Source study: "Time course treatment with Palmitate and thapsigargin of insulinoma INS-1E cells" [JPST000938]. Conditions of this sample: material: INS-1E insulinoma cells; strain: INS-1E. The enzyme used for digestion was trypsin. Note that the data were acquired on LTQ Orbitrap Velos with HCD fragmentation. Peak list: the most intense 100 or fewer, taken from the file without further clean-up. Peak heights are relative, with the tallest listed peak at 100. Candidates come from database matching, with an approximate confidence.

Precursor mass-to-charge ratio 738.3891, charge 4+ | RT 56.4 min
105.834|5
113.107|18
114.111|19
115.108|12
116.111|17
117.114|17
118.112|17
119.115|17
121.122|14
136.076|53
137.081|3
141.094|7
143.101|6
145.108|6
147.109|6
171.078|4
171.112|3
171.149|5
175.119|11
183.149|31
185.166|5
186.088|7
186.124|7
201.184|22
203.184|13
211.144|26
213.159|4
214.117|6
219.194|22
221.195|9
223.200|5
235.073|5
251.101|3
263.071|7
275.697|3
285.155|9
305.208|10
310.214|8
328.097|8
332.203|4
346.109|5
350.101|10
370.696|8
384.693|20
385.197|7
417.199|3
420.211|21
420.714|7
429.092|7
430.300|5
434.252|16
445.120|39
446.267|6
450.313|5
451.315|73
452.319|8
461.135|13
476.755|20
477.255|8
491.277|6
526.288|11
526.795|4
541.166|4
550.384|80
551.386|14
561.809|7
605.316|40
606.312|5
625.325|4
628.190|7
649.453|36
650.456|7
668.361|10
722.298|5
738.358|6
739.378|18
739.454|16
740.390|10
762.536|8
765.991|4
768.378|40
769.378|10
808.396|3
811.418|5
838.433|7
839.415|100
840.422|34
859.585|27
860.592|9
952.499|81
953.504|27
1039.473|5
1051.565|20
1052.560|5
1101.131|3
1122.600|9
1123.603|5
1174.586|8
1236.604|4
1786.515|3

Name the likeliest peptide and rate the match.
1. [iTRAQ8plex]-EGNYAIVANVESM[Oxidation]DYDPLVVK[iTRAQ8plex] (0.99)

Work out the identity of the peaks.
113.107: reporter ion | 114.111: reporter ion | 115.108: reporter ion | 116.111: reporter ion | 117.114: reporter ion | 118.112: reporter ion | 119.115: reporter ion | 121.122: reporter ion | 136.076: Imm-Y | 137.081: Imm-Y M+1 | 171.112: internal VA | 183.149: internal PL-CO | 185.166: internal IV-CO | 186.088: internal AN | 186.124: internal NV-CO | 211.144: internal PL | 213.159: internal IV | 214.117: internal NV | 235.073: internal SM[Oxidation] | 263.071: internal M[Oxidation]D | 275.697: y2(2+) | 285.155: internal VAN | 305.208: tag ion | 310.214: internal PLV | 350.101: internal SM[Oxidation]D | 430.300: y5(2+) | 434.252: b1 | 451.315: y1 | 452.319: y1 M+1 | 491.277: b2 | 550.384: y2 | 551.386: y2 M+1 | 605.316: b3 | 606.312: b3 M+1 | 649.453: y3 | 650.456: y3 M+1 | 740.390: a4 | 762.536: y4 | 768.378: b4 | 769.378: b4 M+1 | 811.418: a5 | 839.415: b5 | 840.422: b5 M+1 | 859.585: y5 | 860.592: y5 M+1 | 952.499: b6 | 953.504: b6 M+1 | 1051.565: b7 | 1052.560: b7 M+1 | 1122.600: b8 | 1123.603: b8 M+1

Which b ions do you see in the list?
b1, b2, b3, b4, b5, b6, b7 and b8.

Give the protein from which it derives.
Exocyst complex component 4 (Exoc4, Q62824, Rattus norvegicus), residues 797 to 817.

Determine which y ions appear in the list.
y1, y2, y3, y4 and y5.

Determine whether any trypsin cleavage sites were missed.
Missed cleavages: none.